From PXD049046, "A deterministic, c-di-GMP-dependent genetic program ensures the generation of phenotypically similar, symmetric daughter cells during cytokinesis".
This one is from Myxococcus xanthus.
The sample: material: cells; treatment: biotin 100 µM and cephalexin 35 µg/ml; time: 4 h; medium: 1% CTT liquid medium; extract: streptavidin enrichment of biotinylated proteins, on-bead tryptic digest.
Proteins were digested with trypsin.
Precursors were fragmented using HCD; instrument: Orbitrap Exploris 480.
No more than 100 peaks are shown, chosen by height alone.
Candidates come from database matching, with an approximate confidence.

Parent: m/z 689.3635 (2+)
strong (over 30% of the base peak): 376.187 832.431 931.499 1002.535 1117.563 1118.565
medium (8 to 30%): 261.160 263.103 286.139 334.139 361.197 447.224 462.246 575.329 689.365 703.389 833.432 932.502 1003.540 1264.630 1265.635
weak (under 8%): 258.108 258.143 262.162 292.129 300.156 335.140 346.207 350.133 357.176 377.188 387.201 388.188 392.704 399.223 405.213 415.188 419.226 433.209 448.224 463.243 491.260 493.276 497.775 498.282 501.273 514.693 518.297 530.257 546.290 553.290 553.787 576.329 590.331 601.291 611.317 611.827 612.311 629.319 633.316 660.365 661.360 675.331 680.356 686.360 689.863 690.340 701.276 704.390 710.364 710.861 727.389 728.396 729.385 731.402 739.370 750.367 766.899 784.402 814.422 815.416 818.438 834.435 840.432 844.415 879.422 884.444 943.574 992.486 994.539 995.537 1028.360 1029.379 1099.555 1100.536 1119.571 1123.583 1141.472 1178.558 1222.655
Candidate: LFDAVEQLTWR
Match confidence: 99%
Modified residues: none
Elemental formula: C64H96N16O18
Calculated monoisotopic mass: 1376.7089 Da
Precursor error: +2.6 ppm
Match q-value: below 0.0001
Precursor neutral mass: 1376.712 Da
What each peak is:
| m/z | ion |
|---|---|
| 258.11 | int EQ |
| 261.16 | b2 |
| 262.16 | b2 isotope |
| 263.10 | int FD |
| 286.14 | int DAV |
| 300.16 | int AVE |
| 334.14 | int FDA |
| 335.14 | int FDA isotope |
| 357.18 | int VEQ |
| 361.20 | y2 |
| 376.19 | b3 |
| 377.19 | b3 isotope |
| 419.23 | a4 |
| 433.21 | int FDAV |
| 447.22 | b4 |
| 448.22 | b4 isotope |
| 462.25 | y3 |
| 518.30 | a5 |
| 546.29 | b5 |
| 575.33 | y4 |
| 576.33 | y4 isotope |
| 675.33 | b6 |
| 680.36 | precursor-H2O^2+ |
| 686.36 | y5-NH3 |
| 689.37 | precursor^2+ |
| 689.86 | precursor^2+ isotope |
| 703.39 | y5 |
| 704.39 | y5 isotope |
| 814.42 | y6-H2O |
| 832.43 | y6 |
| 833.43 | y6 isotope |
| 834.44 | y6 2nd isotope |
| 931.50 | y7 |
| 932.50 | y7 isotope |
| 1002.54 | y8 |
| 1003.54 | y8 isotope |
| 1099.56 | y9-H2O |
| 1100.54 | y9-NH3 |
| 1117.56 | y9 |
| 1118.57 | y9 isotope |
| 1119.57 | y9 2nd isotope |
| 1264.63 | y10 |
| 1265.64 | y10 isotope |
Likely co-fragmented peptide: M(ox)MGHDLPDDLYGAVVEPLGHVSAASR, charge 4, m/z 689.08; its peaks: y5 491.26, b6 701.28, y7 727.39, y8 784.40, y10 994.54, y11 1123.58, b10 1141.47, y12 1222.66